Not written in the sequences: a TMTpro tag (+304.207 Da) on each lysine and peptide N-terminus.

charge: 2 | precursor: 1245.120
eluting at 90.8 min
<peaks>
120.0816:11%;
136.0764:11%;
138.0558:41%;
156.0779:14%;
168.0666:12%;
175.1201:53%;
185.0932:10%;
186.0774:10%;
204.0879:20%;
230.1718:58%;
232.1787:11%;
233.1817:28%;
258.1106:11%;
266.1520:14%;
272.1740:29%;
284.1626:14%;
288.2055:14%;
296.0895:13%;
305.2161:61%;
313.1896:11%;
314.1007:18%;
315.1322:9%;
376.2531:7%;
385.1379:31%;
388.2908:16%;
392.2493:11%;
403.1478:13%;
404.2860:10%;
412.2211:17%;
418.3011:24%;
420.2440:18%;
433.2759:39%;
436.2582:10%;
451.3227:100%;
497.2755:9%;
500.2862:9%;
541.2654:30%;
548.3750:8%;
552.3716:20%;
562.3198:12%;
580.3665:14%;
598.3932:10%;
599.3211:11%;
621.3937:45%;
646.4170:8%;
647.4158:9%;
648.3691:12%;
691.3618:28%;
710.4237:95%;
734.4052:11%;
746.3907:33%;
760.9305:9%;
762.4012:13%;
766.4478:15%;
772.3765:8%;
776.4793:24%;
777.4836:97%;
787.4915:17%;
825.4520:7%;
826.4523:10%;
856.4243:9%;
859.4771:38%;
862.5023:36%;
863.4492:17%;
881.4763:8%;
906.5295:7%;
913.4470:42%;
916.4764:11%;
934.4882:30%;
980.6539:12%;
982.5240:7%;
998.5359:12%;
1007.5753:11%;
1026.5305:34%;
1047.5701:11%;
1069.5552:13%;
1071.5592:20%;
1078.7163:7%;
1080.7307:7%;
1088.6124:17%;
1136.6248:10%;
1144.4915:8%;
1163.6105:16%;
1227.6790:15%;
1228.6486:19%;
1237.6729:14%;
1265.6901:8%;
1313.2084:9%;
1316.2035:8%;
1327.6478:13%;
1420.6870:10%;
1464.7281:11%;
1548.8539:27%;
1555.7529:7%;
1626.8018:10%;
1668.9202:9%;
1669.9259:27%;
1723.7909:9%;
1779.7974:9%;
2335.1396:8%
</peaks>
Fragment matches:
* 451.3227 = y1 +K
* 580.3665 = y2 +E
* 766.4478 = y3 +W
* 881.4763 = y4 +D
* 982.5240 = y5 +T
* 1069.5552 = y6 +S
* 1555.7529 = y10
* 1626.8018 = y11 +A
* 433.2759 = b1 +Q
* 562.3198 = b2 +E
* 691.3618 = b3 +E
* 762.4012 = b4 +A
* 863.4492 = b5 +T
* 934.4882 = b6 +A
* 1047.5701 = b7 +L
* 1420.6870 = b10 +EED
* 1723.7909 = b13 +STD
* 916.4764 = b6-H2O
* 734.4052 = a4
* 305.2161 = tag ion
Sequences that fit:
1. QEEATALEEDSTDWEK (99%)
PTMs: only the fixed ones
Calculated monoisotopic mass: 2488.2102 Da
Matched intensity: 22%
Source protein: Synapse-associated protein 1 (Syap1, Q9D5V6)
Protein's organism: Mus musculus
Observed mass: 2488.225 Da
Stretches of unproven order: E8-D10

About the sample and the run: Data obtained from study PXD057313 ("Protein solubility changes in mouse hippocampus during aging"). The origin of the sample is Mus musculus. Sample details: run type: fraction series; material: hippocampus; fraction: 13. The digestion used trypsin. Data were collected with HCD fragmentation on Orbitrap Exploris 480.